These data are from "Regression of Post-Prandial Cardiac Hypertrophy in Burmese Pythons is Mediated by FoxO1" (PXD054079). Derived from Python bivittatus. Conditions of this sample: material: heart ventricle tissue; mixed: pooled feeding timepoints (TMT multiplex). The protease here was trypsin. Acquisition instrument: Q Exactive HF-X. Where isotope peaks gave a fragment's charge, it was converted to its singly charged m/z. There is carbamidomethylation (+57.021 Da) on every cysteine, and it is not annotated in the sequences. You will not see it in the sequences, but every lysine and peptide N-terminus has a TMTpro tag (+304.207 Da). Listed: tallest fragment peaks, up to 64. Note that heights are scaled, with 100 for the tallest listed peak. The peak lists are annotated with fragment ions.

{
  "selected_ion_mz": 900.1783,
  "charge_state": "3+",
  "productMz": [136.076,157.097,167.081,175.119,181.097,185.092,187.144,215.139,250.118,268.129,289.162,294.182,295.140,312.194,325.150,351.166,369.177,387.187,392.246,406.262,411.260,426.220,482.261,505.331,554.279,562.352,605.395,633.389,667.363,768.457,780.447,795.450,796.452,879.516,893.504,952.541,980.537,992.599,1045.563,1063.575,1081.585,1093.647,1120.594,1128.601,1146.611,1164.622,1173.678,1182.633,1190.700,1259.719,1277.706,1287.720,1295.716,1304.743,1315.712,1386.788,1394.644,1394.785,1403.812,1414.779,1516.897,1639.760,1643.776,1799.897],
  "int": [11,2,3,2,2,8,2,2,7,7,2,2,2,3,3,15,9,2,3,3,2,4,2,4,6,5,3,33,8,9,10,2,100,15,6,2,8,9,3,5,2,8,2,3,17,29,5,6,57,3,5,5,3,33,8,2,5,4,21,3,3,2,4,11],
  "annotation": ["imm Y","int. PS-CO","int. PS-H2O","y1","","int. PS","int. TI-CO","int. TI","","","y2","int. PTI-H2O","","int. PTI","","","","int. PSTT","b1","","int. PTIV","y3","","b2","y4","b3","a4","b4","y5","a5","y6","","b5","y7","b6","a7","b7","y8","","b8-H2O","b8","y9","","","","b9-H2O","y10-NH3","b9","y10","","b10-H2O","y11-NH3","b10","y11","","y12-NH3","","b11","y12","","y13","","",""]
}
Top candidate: SLGAYPSTTIVNPTIVLLQHNR [confident]
Mods: only the fixed ones | Chemical formula: C115[13C]7H201N31[15N]2O35 | Calculated monoisotopic mass: 2697.5138 Da | Share of listed intensity explained: 80% | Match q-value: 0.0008